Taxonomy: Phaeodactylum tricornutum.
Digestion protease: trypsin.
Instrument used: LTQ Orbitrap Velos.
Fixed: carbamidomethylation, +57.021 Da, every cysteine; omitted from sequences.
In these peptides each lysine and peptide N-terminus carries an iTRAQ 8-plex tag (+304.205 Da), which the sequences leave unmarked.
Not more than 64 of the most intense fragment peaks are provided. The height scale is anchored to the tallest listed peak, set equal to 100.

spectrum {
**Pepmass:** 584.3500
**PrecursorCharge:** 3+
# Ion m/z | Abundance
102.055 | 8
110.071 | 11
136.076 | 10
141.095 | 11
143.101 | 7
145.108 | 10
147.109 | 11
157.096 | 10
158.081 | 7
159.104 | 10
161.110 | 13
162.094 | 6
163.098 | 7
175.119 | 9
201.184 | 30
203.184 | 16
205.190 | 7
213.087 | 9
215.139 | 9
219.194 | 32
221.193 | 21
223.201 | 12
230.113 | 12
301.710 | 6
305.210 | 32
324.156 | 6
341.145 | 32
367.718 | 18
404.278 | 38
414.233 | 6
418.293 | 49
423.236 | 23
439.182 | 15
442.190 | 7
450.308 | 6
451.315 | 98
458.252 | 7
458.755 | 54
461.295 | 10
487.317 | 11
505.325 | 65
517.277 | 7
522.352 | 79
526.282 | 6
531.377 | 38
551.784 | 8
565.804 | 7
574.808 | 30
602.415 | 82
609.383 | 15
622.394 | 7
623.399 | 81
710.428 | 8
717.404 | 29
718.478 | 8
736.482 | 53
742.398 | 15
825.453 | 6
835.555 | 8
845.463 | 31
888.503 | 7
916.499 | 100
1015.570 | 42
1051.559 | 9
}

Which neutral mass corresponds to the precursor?
(m/z − 1.00728) × 3 = 1750.028 Da.

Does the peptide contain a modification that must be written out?
None.

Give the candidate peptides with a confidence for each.
#1 VTPDQAVLTAK, 0.99

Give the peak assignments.
451.315 is y1 | 522.352 is y2 | 623.399 is y3 | 736.482 is y4 | 835.555 is y5 | 404.278 is b1 | 505.325 is b2 | 717.404 is b4 | 845.463 is b5 | 916.499 is b6 | 1015.570 is b7 | 718.478 is y4-H2O | 487.317 is b2-H2O | 888.503 is a6 | 213.087 is int. PD | 215.139 is int. LT | 341.145 is int. PDQ | 442.190 is int. TPDQ | 305.210 is whole tag

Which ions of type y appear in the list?
y1, y2, y3, y4 and y5.

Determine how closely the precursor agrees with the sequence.
Referenced to the computed m/z of 584.3556, the error is -9.6 ppm.

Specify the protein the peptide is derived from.
Uncharacterized protein (PTTT1_LOCUS23135, A0A8J9T5V1), residues 58 to 68.